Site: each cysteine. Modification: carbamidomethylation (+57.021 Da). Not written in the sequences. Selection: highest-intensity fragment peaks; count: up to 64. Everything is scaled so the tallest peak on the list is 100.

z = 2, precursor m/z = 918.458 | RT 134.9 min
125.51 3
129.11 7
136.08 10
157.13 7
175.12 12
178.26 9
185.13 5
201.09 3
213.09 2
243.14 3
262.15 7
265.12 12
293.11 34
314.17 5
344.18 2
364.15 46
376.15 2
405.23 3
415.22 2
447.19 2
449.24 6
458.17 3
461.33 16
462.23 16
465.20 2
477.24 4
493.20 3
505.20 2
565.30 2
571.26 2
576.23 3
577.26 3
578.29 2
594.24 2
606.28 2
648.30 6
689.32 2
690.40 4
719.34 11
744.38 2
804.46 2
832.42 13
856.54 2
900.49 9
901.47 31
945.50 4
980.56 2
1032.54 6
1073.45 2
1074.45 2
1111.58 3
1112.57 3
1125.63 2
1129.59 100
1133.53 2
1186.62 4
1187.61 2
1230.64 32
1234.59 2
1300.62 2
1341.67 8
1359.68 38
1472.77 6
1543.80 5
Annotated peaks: y1 at 175.12, y2 at 262.15, y4 at 462.23, y5 at 577.26, y6 at 648.30, y7 at 719.34, y8 at 832.42, y9 at 945.50, y10 at 1032.54, y11 at 1129.59, y11 2+ at 565.30, y12 at 1230.64, y13 at 1359.68, y14 at 1472.77, y15 at 1543.80, b2 at 293.11, b3 at 364.15, b4 at 477.24, b5 at 606.28, y11-H2O at 1111.58, y11-NH3 at 1112.57, y13-H2O at 1341.67, b6-H2O at 689.32, a2 at 265.12, a4 at 449.24, a5 at 578.29, internal AI-CO at 157.13, internal AI at 185.13, internal EA at 201.09, internal IE at 243.14, internal EAI at 314.17, internal IET at 344.18, internal AIET at 415.22, imm Y at 136.08
Peptide call: YEAIETPSLLAADAESR, probability 0.99
PTMs: none | Calculated monoisotopic mass: 1834.8949 Da | Share of listed intensity explained: 76% | Bonds covered: 14 of 16 | Protein: Chaperone protein HtpG (htpG, Q2JZH2) | Protein's organism: Rhizobium etli | Measured neutral mass: 1834.901 Da

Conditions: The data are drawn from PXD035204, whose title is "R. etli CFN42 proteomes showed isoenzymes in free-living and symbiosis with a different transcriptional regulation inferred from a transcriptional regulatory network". The sample was obtained from Rhizobium etli CFN 42. Proteins were proteolysed with trypsin. MS/MS on LTQ, fragmentation by HCD.